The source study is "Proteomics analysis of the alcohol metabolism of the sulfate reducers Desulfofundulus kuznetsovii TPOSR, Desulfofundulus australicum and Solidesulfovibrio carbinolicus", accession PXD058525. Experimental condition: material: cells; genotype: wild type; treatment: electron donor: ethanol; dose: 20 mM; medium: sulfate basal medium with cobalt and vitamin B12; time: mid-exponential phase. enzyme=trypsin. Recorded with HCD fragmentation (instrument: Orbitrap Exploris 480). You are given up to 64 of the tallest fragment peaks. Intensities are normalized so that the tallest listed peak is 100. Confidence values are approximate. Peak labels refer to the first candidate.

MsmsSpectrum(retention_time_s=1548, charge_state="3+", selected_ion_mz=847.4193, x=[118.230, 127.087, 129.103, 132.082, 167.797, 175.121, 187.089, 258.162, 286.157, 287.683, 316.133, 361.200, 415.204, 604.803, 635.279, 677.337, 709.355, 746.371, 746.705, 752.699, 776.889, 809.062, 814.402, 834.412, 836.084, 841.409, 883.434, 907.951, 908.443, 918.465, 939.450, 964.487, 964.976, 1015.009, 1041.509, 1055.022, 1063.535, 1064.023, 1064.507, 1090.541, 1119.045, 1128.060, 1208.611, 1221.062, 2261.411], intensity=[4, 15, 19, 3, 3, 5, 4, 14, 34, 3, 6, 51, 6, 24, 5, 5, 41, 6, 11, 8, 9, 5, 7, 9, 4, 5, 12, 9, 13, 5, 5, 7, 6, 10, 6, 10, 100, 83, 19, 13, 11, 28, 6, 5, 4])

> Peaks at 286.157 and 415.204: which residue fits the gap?
Gap 129.047: glutamate (E), residue mass 129.043.

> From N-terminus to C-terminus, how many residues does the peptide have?
Its length is 21 residues.

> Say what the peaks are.
175.121: y1; 361.200: y2; 1208.611: y10; 604.803: y10++; 776.889: y13++; 834.412: y14++; 907.951: y15++; 964.487: y16++; 1015.009: y17++; 1063.535: y18++; 709.355: y18+++; 1128.060: y19++; 814.402: y20+++; 286.157: b2; 415.204: b3; 1090.541: b19++; 1055.022: y18-NH3++; 1119.045: y19-H2O++; 258.162: a2; 841.409: precursor-H2O+++; 316.133: internal WE

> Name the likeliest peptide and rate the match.
VWEPTLFDKTDSRPTGHPDWR (99%)